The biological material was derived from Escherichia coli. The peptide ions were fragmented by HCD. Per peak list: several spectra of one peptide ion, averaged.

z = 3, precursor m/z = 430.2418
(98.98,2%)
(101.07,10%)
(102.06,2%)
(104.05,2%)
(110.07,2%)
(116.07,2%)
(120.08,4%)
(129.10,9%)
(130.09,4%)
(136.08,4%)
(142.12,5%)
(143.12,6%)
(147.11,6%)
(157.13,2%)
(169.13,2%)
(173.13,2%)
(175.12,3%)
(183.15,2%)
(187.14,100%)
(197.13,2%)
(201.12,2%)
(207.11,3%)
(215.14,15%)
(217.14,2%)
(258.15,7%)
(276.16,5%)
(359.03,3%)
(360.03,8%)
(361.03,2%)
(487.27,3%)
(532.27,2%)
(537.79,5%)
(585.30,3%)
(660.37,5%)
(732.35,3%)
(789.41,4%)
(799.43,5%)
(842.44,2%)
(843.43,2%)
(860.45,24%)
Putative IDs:
1. TITIAELRDEK	0.99
PTMs: none
Elemental formula: C55H97N15O20
Calculated monoisotopic mass: 1287.7034 Da
Matched intensity: 70%
From protein: Type II NADH:quinone oxidoreductase (ndh, P00393)
Residues: 93-103
Taxon: Escherichia coli
Marked peaks:
(98.98,2%) [?]
(101.07,10%) [?]
(102.06,2%) [E immonium]
(104.05,2%) [?]
(110.07,2%) [?]
(116.07,2%) [?]
(120.08,4%) [?]
(129.10,9%) [y(1)-H2O]
(130.09,4%) [y(1)-NH3]
(136.08,4%) [?]
(142.12,5%) [?]
(143.12,6%) [?]
(147.11,6%) [y(1)]
(157.13,2%) [?]
(169.13,2%) [?]
(173.13,2%) [?]
(175.12,3%) [?]
(183.15,2%) [?]
(187.14,100%) [a(2)]
(197.13,2%) [b(2)-H2O]
(201.12,2%) [?]
(207.11,3%) [?]
(215.14,15%) [b(2)]
(217.14,2%) [?]
(258.15,7%) [y(2)-H2O]
(276.16,5%) [y(2)]
(359.03,3%) [?]
(360.03,8%) [?]
(361.03,2%) [?]
(487.27,3%) [y(8)^2+]
(532.27,2%) [?]
(537.79,5%) [y(9)^2+]
(585.30,3%) [?]
(660.37,5%) [y(5)]
(732.35,3%) [?]
(789.41,4%) [y(6)]
(799.43,5%) [?]
(842.44,2%) [y(7)-H2O]
(843.43,2%) [y(7)-NH3]
(860.45,24%) [y(7)]